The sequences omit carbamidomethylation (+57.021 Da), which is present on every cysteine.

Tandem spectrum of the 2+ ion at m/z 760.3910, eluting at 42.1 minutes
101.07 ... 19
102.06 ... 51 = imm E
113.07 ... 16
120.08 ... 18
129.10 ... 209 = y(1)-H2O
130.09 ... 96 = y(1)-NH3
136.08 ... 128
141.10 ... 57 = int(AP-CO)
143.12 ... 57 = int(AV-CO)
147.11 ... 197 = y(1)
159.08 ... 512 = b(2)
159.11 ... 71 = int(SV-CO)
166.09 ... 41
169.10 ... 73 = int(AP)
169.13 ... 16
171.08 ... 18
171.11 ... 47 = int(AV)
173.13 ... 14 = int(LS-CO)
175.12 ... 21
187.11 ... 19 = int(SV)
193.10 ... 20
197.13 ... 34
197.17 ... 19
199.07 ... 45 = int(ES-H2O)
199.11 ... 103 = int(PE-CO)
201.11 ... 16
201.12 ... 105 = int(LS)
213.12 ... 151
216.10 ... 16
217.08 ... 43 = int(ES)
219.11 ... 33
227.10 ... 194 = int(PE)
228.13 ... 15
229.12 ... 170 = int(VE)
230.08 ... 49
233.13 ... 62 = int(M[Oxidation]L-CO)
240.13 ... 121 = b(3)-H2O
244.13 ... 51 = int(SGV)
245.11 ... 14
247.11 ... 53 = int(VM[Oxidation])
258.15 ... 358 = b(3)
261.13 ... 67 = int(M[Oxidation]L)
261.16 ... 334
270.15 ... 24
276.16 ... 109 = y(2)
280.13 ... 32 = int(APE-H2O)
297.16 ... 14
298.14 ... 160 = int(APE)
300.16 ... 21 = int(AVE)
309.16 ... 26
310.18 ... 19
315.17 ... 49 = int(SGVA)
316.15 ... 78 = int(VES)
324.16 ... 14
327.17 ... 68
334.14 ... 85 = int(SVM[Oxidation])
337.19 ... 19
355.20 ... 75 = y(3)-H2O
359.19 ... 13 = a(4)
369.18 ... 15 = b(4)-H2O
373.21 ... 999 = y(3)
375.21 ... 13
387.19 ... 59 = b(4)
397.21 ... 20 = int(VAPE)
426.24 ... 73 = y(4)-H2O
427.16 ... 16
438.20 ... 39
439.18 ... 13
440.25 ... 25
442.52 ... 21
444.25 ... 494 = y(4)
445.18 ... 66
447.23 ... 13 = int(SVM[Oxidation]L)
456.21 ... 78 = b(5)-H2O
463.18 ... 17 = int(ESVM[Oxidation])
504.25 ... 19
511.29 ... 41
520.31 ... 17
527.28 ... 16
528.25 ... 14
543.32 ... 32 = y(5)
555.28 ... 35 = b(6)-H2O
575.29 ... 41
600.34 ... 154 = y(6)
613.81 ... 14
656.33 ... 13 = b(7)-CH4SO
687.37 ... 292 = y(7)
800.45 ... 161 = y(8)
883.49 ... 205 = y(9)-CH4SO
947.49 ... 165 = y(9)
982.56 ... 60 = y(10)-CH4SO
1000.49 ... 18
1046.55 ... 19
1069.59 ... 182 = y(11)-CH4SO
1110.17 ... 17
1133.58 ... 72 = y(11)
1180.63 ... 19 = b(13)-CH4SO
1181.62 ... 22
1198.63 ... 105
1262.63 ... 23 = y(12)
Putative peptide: SAVESVM[Oxidation]LSGVAPEK
Chance of being right: 0.99
Elemental formula: C64H110N16O24S; Bonds covered: 12 of 14; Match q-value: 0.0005; Protein match: ABC transporter substrate-binding protein (HMPREF9195_00521, A0AA87NSU5); Residues whose order the peaks leave open: S1-A2, S5-V6

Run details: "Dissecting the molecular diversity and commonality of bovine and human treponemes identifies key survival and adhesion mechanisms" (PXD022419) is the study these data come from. Experimental condition: organism: Treponema sp. T19; material: cell pellet. The proteins underwent trypsin digestion. Run on Q Exactive.